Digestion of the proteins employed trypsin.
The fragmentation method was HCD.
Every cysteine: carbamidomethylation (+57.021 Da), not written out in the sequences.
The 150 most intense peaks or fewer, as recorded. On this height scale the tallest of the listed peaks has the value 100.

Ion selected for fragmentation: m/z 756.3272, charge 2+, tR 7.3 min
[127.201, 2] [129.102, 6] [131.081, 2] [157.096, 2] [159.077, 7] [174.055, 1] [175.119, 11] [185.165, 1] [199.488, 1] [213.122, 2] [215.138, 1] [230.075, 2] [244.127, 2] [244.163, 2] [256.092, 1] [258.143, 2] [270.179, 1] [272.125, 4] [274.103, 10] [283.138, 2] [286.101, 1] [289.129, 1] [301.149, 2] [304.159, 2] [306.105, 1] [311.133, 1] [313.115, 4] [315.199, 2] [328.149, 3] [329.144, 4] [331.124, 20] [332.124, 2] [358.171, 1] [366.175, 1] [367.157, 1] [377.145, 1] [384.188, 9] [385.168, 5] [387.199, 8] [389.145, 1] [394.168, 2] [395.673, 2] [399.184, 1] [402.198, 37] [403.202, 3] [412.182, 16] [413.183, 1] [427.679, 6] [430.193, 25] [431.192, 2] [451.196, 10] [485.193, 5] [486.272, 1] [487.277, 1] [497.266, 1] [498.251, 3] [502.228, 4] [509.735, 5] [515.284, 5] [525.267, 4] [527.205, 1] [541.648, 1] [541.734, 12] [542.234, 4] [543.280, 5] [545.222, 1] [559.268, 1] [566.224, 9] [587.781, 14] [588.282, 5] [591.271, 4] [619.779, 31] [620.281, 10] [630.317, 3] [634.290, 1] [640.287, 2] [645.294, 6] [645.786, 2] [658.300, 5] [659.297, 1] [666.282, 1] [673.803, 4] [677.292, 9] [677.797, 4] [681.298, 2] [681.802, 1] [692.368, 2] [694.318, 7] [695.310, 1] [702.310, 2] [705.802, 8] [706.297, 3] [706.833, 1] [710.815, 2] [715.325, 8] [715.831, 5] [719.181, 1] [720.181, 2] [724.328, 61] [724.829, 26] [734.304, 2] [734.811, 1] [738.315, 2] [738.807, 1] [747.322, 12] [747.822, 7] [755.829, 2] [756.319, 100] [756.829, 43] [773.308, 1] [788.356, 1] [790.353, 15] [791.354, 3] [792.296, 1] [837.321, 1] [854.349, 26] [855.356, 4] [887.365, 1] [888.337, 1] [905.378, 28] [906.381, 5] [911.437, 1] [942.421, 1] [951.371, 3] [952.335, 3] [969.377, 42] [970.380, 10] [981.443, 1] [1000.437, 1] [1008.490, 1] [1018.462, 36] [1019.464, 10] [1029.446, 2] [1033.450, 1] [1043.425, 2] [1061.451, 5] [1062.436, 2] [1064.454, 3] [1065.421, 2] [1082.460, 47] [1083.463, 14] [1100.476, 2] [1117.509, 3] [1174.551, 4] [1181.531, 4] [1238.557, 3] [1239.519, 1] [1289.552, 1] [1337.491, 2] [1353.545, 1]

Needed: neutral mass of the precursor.
1510.640 Da, the result of (m/z minus 1.00728) times 2.

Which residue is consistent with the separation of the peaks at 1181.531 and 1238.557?
Spacing 57.026 -> glycine (G), residue mass 57.021.

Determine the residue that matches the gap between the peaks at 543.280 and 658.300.
The gap is 115.020, which matches aspartate (D), residue mass 115.027.

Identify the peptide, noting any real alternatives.
#1 TGDGVIDCKDM(+15.99)ER, 99%

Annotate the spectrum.
int GV-28 at 129.102, a2 at 131.081, int GV at 157.096, b2 at 159.077, y1 at 175.119, int GDG at 230.075, int KD at 244.127, b3-18 at 256.092, int GVI at 270.179, int DGV at 272.125, b3 at 274.103, y2 at 304.159, b4-18 at 313.115, int GDGV at 329.144, b4 at 331.124, b4 isotope at 332.124, y3-64 at 387.199, a5 at 402.198, a5 isotope at 403.202, b5-18 at 412.182, b5-18 isotope at 413.183, y6^2 at 427.679, b5 at 430.193, b5 isotope at 431.192, y3 at 451.196, y7^2 at 485.193, y4-64 at 502.228, y8-64^2 at 509.735, a6 at 515.284, b6-18 at 525.267, y8^2 at 541.734, y8^2 isotope at 542.234, b6 at 543.280, y9-64^2 at 559.268, y4 at 566.224, y10-64^2 at 587.781, y10-64^2 isotope at 588.282, y9^2 at 591.271, y10^2 at 619.779, y10^2 isotope at 620.281, y5-64 at 630.317, y11-64^2 at 645.294, b7 at 658.300, y12-64^2 at 673.803, y11^2 at 677.292, y11^2 isotope at 677.797, y5 at 694.318, y12^2 at 705.802, precursor-64^2 at 724.328, precursor-64^2 isotope at 724.829, precursor-18^2 at 747.322, precursor-18^2 isotope at 747.822, y6-64 at 790.353, y6-64 isotope at 791.354, y6-17 at 837.321, y6 at 854.349, y6 isotope at 855.356, y7-64 at 905.378, y7-64 isotope at 906.381, y7-18 at 951.371, y7 at 969.377, y7 isotope at 970.380, y8-64 at 1018.462, y8-64 isotope at 1019.464, b10 at 1061.451, y8-18 at 1064.454, y8 at 1082.460, y8 isotope at 1083.463, y10-64 at 1174.551, y9 at 1181.531, y10 at 1238.557

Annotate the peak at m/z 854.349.
The peak at m/z 854.349 is y6: the last 6 residues (CKDMER), charge 1+.